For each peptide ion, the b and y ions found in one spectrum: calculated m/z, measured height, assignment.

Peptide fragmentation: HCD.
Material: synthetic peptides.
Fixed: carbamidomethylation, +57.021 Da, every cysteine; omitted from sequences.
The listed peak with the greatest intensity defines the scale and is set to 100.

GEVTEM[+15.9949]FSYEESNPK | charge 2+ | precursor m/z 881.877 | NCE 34
147.113 28 y_1
187.071 56 b_2
244.166 67 y_2
286.140 29 b_3
358.208 35 y_3
387.187 14 b_4
445.241 36 y_4
574.283 29 y_5
703.326 34 y_6
866.389 46 y_7
953.421 100 y_8
1100.490 65 y_9
1247.525 25 y_10
1376.568 11 y_11
1477.615 7 y_12

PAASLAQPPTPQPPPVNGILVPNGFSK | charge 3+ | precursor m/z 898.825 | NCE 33
147.113 26 y_1
169.097 18 b_2
234.145 22 y_2
240.134 37 b_3
327.166 46 b_4
381.213 15 y_3
438.235 60 y_4
440.250 22 b_5
511.287 37 b_6
639.346 100 b_7
649.330 12 y_6
736.399 11 b_8
934.499 25 b_10
1031.552 8 b_11
1159.611 73 b_12

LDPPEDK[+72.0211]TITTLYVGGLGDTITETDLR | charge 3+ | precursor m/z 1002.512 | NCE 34
175.119 24 y_1
229.118 13 b_2
288.203 61 y_2
326.171 2 b_3
403.230 7 y_3
504.278 13 y_4
532.267 4 y_9^2
541.274 4 b_9^2
552.266 3 b_5
591.798 2 b_10^2
633.320 20 y_5
734.368 38 y_6
780.396 3 b_13^2
847.452 16 y_7
867.409 9 b_7
948.500 32 y_8
968.457 13 b_8
1063.527 32 y_9
1081.541 18 b_9
1120.548 100 y_10
1182.589 7 b_10
1233.632 12 y_11
1283.637 7 b_11
1290.654 22 y_12
1347.675 64 y_13
1396.721 10 b_12
1446.722 16 y_26^2
1446.743 16 y_14
1559.784 5 b_13
1609.807 8 y_15
1823.938 6 y_17

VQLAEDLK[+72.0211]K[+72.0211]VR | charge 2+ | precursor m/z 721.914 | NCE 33
175.119 19 y_1
228.134 74 b_2
274.187 7 y_2
341.218 22 b_3
412.255 2 b_4
474.303 15 y_3
541.298 1 b_5
608.351 1 y_9^2
656.325 1 b_6
672.380 4 y_10^2
674.420 16 y_4
787.504 24 y_5
902.531 31 y_6
1031.573 47 y_7
1102.610 79 y_8
1215.694 100 y_9
1343.753 1 y_10

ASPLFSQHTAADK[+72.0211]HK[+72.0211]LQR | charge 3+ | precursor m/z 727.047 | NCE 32
159.076 24 b_2
175.119 57 y_1
256.129 5 b_3
369.213 11 b_4
377.222 12 y_5^2
416.262 23 y_3
477.280 48 y_6^2
534.793 11 y_7^2
570.312 10 y_8^2
616.378 17 y_4
656.354 12 y_10^2
724.884 24 y_11^2
753.437 12 y_5
788.913 2 y_12^2
832.429 50 y_13^2
868.431 9 b_8
882.439 10 b_15^2
905.963 100 y_14^2
953.553 31 y_6
969.479 5 b_9
1011.032 40 y_16^2
1040.516 7 b_10
1068.580 4 y_7
1139.617 17 y_8
1226.580 18 b_12
1311.702 6 y_10

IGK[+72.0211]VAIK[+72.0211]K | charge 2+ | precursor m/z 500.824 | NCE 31
147.113 69 y_1
171.113 33 b_2
271.171 2 b_5^2
347.229 75 y_2
371.229 99 b_3
415.771 26 y_6^2
444.282 22 y_7^2
460.313 27 y_3
470.297 7 b_4
531.350 85 y_4
541.334 17 b_5
630.419 100 y_5
654.419 7 b_6
830.535 33 y_6
887.556 96 y_7

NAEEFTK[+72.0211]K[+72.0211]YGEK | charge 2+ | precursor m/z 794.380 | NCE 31
147.113 39 y_1
186.087 100 b_2
276.155 16 y_2
315.130 62 b_3
333.177 53 y_3
444.173 25 b_4
448.740 2 y_6^2
496.240 75 y_4
499.264 7 y_7^2
572.798 5 y_8^2
591.241 3 b_5
637.319 2 y_9^2
692.289 2 b_6
696.356 53 y_5
701.840 2 y_10^2
892.405 3 b_7
896.472 41 y_6
997.520 63 y_7
1092.521 1 b_8
1144.589 62 y_8
1273.631 43 y_9
1402.674 28 y_10
1473.711 1 y_11